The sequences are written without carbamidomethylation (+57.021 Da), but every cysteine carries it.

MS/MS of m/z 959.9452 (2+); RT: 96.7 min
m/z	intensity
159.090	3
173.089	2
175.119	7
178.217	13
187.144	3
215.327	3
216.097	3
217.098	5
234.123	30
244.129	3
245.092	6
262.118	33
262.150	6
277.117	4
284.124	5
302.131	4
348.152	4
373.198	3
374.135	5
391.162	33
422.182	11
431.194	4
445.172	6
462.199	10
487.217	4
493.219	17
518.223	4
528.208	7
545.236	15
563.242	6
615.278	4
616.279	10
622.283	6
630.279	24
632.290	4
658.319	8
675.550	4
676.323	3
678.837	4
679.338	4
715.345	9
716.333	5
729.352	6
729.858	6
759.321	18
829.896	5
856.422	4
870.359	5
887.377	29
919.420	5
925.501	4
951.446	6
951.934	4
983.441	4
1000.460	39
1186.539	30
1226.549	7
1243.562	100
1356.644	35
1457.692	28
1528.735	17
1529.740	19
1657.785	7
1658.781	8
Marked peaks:
ion	m/z
W immonium	159.090
y1	175.119
a2	234.123
b2-NH3	245.092
b2	262.118
y2	262.150
internal FE	277.117
internal FEA	348.152
b3-NH3	374.135
b3	391.162
y3	422.182
b4-NH3	445.172
b4	462.199
y4	493.219
b5-H2O	545.236
b5	563.242
y10++	622.283
y5	630.279
b6-H2O	658.319
b6	676.323
y11++	678.837
y11++ isotope	679.338
b7-H2O	715.345
b7-NH3	716.333
y12++	729.352
y12++ isotope	729.858
y6	759.321
y7-NH3	870.359
y7	887.377
b8	919.420
precursor-NH3++	951.446
y8-NH3	983.441
y8	1000.460
y9	1186.539
y10-NH3	1226.549
y10	1243.562
y11	1356.644
y12	1457.692
y13	1528.735
y13 isotope	1529.740
y14	1657.785
y14 isotope	1658.781
Assignment: NFEATLGWLQEHACSR 0.99
Mods: only the fixed ones
Error: -1.7 ppm
Explained intensity: 86%
Bonds covered: 14 of 15
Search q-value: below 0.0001
Source protein: Leucine--tRNA ligase, cytoplasmic (LARS1, Q9P2J5)
Location: 560-575
Residues the ladder does not order: N1-F2

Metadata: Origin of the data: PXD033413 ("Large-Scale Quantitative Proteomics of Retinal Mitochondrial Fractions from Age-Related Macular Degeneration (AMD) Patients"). The material is from Homo sapiens. The digestion used trypsin. Data acquired on Orbitrap Fusion Lumos.